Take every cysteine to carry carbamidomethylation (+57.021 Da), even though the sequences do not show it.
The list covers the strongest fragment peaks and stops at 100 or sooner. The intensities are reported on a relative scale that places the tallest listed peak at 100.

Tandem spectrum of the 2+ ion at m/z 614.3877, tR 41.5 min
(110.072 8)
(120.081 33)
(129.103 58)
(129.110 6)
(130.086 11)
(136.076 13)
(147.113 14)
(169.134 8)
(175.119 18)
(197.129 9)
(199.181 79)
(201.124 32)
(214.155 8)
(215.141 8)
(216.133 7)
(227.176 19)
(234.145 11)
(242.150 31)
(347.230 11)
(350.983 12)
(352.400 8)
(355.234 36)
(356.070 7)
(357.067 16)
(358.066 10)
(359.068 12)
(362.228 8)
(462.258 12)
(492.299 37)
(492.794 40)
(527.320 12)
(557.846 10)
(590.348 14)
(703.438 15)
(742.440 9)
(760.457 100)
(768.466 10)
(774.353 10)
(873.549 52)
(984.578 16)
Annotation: {"y1-H2O": 129.103, "y1-NH3": 130.086, "y1": 147.113, "a2": 199.181, "internal-IS": 201.124, "internal-LQ-CO": 214.155, "y2-H2O": 216.133, "b2": 227.176, "y2": 234.145, "internal-LQ": 242.150, "y3": 347.230, "b3": 355.234, "y4": 462.258, "y9-H2O++": 492.299, "y9-NH3++": 492.794, "y10++": 557.846, "y5": 590.348, "y6": 703.438, "y7-H2O": 742.440, "y7": 760.457, "y8": 873.549, "y9-NH3": 984.578}
Interpretation: ILQIGIKDISK
Reliability: very strong, 99%
Not ruled out: n/a
Molecular formula: C56H102N14O16 | Monoisotopic mass: 1226.7598 Da | Precursor error: +0.8 ppm | Explained intensity: 75% | Bond coverage: 10 of 10 | Source protein: Cytochrome P450 2C9 (CYP2C9, P11712) | Residues the ladder does not order: none

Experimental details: This sample is of Homo sapiens origin. For these spectra the fragmentation method was HCD.